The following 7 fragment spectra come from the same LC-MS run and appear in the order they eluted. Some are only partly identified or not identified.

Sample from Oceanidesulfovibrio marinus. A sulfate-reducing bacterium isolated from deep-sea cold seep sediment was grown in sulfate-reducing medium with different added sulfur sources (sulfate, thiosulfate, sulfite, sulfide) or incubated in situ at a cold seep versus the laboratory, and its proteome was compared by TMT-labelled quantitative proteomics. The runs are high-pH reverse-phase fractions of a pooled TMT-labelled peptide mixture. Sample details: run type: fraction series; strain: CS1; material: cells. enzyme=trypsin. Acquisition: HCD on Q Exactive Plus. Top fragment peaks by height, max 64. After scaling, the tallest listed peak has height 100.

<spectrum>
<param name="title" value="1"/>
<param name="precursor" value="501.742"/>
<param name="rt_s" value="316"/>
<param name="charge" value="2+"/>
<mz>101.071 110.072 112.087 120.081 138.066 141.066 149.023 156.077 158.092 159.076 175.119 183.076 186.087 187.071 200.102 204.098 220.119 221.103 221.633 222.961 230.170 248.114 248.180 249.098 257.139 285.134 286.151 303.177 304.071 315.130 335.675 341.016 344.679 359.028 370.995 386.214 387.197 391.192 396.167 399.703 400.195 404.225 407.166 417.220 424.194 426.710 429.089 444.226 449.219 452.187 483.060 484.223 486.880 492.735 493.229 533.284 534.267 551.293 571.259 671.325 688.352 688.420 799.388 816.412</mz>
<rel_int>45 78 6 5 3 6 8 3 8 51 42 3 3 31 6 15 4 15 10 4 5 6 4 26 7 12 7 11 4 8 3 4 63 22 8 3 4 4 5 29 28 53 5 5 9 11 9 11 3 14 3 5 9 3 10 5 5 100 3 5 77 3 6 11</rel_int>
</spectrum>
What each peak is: y4 551.293 | H immonium 110.072 | y5 688.352 | y5++ 344.679 | y3 404.225 | a2 159.076 | Q immonium 101.071 | y1 175.119 | b2 187.071 | y6-H2O++ 399.703 | y6-NH3++ 400.195 | b4 452.187 | internal HF 285.134 | y6 816.412 | y7++ 444.226 | y2 303.177 | precursor-NH3++ 493.229 | a4 424.194 | y1-NH3 158.092 | b3 315.130 | internal HF-CO 257.139 | y2-NH3 286.151 | R-NH3 immonium 112.087 | y6-NH3 799.388 | internal AQ 200.102 | y5-NH3 671.325 | y4-NH3 534.267 | F immonium 120.081 | y4-H2O 533.284 | y3-NH3 387.197 | y3-H2O 386.214 | y5-H2O++ 335.675 | precursor-H2O++ 492.735
Plausible peptides:
  DAQHFTQR - 0.99

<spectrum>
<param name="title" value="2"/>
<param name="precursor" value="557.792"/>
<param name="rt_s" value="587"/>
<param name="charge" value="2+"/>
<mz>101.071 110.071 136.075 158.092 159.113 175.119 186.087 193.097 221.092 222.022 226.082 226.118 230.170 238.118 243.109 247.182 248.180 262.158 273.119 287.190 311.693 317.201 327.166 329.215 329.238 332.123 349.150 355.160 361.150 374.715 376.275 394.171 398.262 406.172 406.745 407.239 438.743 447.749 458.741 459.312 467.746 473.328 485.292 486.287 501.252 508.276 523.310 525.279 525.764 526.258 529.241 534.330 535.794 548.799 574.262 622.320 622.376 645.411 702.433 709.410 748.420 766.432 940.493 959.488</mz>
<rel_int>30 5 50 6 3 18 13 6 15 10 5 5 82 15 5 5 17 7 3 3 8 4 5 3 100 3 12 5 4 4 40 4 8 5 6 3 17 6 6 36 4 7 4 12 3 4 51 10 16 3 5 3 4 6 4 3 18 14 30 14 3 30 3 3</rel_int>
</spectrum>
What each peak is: tag ion 230.170 | y2 523.310 | Y immonium 136.075 | y1 376.275 | y2-CH4SO 459.312 | y5-CH4SO 702.433 | Q immonium 101.071 | y5 766.432 | y3 622.376 | y6-H2O++ 438.743 | b2 221.092 | y4 709.410 | y4-CH4SO 645.411 | b3 349.150 | a2 193.097 | y6++ 447.749 | internal GQG 243.109 | b4 406.172 | y7-NH3++ 467.746 | y5-H2O++ 374.715 | b6-H2O 574.262 | b3-NH3 332.123 | y5-H2O 748.420 | internal QGS 273.119
Plausible peptides:
  YGQGSVM[+15.9949]K[+229.1629] - 0.99

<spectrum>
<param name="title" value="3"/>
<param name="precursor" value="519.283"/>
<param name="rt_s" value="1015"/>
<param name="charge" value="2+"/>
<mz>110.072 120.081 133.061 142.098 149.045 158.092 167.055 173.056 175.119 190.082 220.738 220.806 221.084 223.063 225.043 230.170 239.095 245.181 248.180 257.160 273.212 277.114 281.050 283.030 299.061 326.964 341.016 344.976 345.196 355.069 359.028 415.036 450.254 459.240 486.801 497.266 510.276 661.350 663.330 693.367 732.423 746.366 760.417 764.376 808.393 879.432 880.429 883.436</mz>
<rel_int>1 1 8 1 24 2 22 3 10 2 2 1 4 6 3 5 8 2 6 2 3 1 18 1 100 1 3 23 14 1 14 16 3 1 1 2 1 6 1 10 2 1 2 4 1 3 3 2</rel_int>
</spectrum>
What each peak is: b1 345.196 | y1 175.119 | y6 693.367 | tag ion 230.170 | b5 764.376 | y1-NH3 158.092 | y2-NH3 257.160 | precursor-H2O++ 510.276 | F immonium 120.081 | b5-H2O 746.366 | b4 663.330 | b2 459.240
Plausible peptides:
  [+229.1629]-N[+0.9840]NFGTVR - 0.80
  anything else - 0.20

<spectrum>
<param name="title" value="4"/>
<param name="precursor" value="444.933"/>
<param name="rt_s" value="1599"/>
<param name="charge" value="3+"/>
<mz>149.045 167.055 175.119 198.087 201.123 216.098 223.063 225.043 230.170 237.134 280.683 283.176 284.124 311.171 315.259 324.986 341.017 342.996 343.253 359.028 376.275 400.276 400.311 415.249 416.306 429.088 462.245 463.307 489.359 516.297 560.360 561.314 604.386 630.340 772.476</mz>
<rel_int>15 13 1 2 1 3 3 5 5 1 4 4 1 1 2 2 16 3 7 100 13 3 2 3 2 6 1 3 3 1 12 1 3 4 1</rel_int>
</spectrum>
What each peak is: y1 376.275 | tag ion 230.170 | y2 489.359 | y3 604.386 | b5 561.314 | b4 462.245 | y5 772.476
Plausible peptides:
  NPIHVPADLK[+229.1629] - 0.85
  anything else - 0.15

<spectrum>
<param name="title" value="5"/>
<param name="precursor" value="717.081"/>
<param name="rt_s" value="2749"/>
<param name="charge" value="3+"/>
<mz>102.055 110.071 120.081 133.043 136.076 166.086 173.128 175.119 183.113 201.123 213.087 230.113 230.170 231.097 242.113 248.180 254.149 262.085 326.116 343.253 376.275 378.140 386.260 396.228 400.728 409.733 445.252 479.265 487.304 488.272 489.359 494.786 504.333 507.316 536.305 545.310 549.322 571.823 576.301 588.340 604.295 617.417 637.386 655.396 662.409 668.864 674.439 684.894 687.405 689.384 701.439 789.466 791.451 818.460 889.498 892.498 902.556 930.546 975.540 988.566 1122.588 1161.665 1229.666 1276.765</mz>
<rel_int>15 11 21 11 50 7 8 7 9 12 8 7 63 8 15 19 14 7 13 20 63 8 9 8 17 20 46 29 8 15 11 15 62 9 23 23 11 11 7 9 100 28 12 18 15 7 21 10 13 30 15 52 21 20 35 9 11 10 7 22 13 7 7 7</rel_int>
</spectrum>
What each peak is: y1 376.275 | tag ion 230.170 | y2 504.333 | y5 789.466 | Y immonium 136.076 | b7 889.498 | y3 617.417 | b8 988.566 | y4 674.439 | b1 343.253 | b6 818.460 | b5 655.396 | b5-H2O 637.386 | y6 902.556 | y2-NH3 487.304 | y9 1161.665 | b11-H2O 1229.666
Plausible peptides:
  [+229.1629]-LPAGSYAVTASLN[+0.9840]GIQK[+229.1629] - 0.99

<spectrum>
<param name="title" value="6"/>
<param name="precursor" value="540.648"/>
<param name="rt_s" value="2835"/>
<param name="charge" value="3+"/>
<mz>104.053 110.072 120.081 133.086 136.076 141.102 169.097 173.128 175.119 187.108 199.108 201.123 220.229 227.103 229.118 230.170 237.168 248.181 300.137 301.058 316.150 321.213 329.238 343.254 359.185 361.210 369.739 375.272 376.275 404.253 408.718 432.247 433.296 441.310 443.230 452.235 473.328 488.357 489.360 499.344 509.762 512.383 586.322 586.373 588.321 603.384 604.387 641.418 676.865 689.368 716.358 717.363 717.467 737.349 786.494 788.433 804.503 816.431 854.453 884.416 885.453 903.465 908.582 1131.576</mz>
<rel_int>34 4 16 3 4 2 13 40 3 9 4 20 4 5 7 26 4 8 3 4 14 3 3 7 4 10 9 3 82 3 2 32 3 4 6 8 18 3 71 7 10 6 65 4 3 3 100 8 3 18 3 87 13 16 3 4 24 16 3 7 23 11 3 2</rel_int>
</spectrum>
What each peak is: y3 604.387 | b5 717.363 | y1 376.275 | y2 489.360 | b4 586.322 | internal SI-CO 173.128 | M immonium 104.053 | b2 432.247 | tag ion 230.170 | y5 804.503 | b7-H2O 885.453 | internal SI 201.123 | a5 689.368 | b6 816.431 | internal SID 316.150 | internal AP 169.097 | y4 717.467 | b7 903.465 | b1 361.210 | internal VS 187.108 | internal ID 229.118 | y3-H2O 586.373 | a6 788.433 | y5-H2O 786.494 | a2 404.253 | b9 1131.576 | internal AP-CO 141.102
Plausible peptides:
  [+229.1629]-MAPGMVSIDLK[+229.1629] - 0.99

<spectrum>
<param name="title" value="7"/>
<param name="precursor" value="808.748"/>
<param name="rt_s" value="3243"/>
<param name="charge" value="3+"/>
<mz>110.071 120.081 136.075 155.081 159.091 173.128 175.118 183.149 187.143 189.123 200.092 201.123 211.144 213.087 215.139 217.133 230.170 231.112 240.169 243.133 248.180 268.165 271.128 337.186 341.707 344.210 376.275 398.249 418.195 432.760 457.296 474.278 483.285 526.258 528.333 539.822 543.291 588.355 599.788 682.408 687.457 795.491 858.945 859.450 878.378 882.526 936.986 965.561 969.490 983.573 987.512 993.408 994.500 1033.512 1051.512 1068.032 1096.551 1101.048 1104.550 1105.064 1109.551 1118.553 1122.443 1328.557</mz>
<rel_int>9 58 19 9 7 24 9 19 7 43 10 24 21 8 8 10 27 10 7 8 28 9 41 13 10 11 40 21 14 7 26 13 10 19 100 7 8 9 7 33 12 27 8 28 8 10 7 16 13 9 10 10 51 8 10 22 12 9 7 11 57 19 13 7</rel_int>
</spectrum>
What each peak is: b3 528.333 | F immonium 120.081 | b18-H2O++ 1109.551 | b16++ 994.500 | y2 189.123 | b5 682.408 | tag ion 230.170 | b6 795.491 | b2 457.296 | internal LS-CO 173.128 | internal LS 201.123 | b17++ 1068.032 | b18++ 1118.553 | b8-H2O 965.561 | b1 344.210 | b7 882.526 | b8 983.573 | internal PG 155.081 | internal PGL 268.165 | internal TL 215.139 | internal LE 243.133 | b15++ 936.986 | internal TL-CO 187.143
Plausible peptides:
  [+229.1629]-NLAPGLSTLEDFNRDDFTVA - 0.99